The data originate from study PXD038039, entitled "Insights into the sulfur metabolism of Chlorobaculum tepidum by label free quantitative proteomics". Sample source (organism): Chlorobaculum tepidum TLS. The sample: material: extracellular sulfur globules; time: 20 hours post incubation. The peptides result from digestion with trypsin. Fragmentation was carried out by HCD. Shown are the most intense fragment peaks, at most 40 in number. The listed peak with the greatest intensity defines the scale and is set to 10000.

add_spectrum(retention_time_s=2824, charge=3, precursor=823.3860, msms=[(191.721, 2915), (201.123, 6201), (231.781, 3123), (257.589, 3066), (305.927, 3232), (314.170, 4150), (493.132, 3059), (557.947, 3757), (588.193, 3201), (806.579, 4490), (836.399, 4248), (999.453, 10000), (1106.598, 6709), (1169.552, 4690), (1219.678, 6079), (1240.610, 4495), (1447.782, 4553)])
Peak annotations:
- y7, 836.40
- y8, 999.45
- y10, 1169.55
- y11, 1240.61
Peptide matches:
1. VFSEGSFPTEFAGIYM[+31.9898]TPAQTR - 35%